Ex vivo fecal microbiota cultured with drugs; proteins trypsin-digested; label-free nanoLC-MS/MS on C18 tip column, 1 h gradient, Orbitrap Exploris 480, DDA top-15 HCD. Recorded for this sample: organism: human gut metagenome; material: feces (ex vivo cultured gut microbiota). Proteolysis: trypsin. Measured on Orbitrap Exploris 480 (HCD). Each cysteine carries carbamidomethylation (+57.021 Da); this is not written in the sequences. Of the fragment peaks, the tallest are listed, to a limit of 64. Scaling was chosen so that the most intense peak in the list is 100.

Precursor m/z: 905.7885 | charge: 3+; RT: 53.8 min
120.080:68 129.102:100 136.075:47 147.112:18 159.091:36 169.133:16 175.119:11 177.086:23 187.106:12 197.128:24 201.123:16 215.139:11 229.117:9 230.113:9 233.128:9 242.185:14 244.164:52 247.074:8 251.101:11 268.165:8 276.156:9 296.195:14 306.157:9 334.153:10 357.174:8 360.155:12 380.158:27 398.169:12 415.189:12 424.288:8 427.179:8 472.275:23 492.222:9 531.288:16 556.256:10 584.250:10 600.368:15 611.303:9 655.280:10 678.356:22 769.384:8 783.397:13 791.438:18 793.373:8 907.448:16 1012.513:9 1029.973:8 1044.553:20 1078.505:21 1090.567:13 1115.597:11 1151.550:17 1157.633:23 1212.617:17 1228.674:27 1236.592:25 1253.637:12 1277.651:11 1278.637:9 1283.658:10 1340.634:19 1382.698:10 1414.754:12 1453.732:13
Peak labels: 175.119 y1 +R; 531.288 y5; 678.356 y6 +F; 791.438 y7 +I; 1253.637 y11; 230.113 b2 +TQ; 415.189 b4 +NA; 783.397 b8; 398.169 b4-NH3; 268.165 int(APV); 357.174 int(GTPT); 120.080 immonium F; 136.075 immonium Y
Proposed sequence: TQNAPVATPQELPDYDAIIFGTPTR
Est. probability: 90%
Other contenders: none
Molecular formula: C121H187N31O40; Theoretical neutral mass: 2714.3552 Da; Precursor error: -4.2 ppm; Intensity explained: 23%; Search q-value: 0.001; Neutral mass: 2714.344 Da